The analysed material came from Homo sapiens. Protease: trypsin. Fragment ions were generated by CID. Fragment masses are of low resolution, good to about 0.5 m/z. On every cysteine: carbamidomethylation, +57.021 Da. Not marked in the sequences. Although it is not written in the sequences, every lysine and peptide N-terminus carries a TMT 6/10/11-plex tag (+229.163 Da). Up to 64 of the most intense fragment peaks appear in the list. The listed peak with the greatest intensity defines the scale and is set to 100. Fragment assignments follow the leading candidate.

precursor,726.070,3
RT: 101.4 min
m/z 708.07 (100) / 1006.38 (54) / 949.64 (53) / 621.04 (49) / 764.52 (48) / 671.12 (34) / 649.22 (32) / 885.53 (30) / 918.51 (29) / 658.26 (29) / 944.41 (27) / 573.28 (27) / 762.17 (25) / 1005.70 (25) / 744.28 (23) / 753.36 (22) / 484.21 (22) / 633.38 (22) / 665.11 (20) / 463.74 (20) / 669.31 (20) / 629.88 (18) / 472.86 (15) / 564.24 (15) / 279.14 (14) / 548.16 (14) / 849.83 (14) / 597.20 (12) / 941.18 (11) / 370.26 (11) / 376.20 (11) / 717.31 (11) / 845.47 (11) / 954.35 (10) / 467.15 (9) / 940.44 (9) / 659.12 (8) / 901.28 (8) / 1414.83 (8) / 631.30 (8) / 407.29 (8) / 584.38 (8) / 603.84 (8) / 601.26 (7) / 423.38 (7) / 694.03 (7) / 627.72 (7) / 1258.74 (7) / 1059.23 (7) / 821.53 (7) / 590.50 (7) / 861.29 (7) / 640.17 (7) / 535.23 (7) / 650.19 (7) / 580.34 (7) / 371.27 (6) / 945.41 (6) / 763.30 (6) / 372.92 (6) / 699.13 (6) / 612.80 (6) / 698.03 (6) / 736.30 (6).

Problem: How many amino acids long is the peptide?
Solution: It has 19 residues.

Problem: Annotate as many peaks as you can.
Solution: 279.14: y2 +LF, 407.29: y3 +Q, 535.23: y5 +GA, 649.22: y6 +N, 762.17: y7 +L, 861.29: y8 +V, 918.51: y9 +G, 548.16: b3 +GFN, 744.28: b5 +PV, 845.47: b6 +T, 944.41: b7 +V, 472.86: b7^2, 573.28: b9^2 +NS, 1258.74: b10 +L, 629.88: b10^2, 658.26: b11^2 +G, 1414.83: b12 +V, 708.07: b12^2, 764.52: b13^2 +L, 821.53: b14^2 +N, 849.83: b15^2 +G, 885.53: b16^2 +A, 949.64: b17^2 +Q, 1006.38: b18^2 +L, 631.30: y6-H2O, 564.24: b9-H2O^2, 621.04: b10-H2O^2, 940.44: b17-H2O^2, 650.19: y6+i, 763.30: y7+i, 945.41: b7+i

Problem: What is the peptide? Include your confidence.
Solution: GFNPVTVNSLGVLNGAQLF
Certainty: firm, 99%

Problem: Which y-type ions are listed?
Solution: y2, y3, y5, y6, y7, y8 and y9.

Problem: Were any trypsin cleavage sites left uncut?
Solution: Zero missed sites.